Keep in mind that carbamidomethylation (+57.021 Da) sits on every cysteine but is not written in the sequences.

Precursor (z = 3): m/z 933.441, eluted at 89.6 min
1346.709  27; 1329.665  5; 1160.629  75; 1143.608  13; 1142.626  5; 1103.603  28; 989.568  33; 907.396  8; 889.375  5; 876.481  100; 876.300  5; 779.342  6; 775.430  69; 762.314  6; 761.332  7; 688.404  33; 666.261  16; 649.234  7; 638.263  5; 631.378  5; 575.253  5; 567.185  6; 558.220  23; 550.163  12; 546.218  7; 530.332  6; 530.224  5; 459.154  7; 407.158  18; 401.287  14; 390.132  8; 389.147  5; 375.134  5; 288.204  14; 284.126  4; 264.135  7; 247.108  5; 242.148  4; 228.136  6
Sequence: QYDCVLQTGGSDQWGNLTSGTELIR (prob. 99%)
PTMs: only the fixed ones | Chemical formula: C118H184N34O43S | Calculated mass: 2797.2977 Da | Intensity explained: 89% | Order not shown by the fragments: Q1-D3, T8-Q13, I24-R25
Peak labels:
288.20: y2 +IR
401.29: y3 +L
530.33: y4 +E
631.38: y5 +T
688.40: y6 +G
775.43: y7 +S
876.48: y8 +T
989.57: y9 +L
1103.60: y10 +N
1160.63: y11 +G
1346.71: y12 +W
407.16: b3 +QYD
567.19: b4 +C
666.26: b5 +V
779.34: b6 +L
907.40: b7 +Q
1142.63: y11-18
1143.61: y11-17
1329.67: y12-17
389.15: b3-18
390.13: b3-17
550.16: b4-17
649.23: b5-17
761.33: b6-18
762.31: b6-17
264.14: a2
638.26: a5
228.14: int NL
242.15: int LQ
375.13: int DCV

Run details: Organism of origin: Microbacterium sp. The sample: strain: HG3. The protease here was trypsin. Acquisition was done on Q Exactive HF.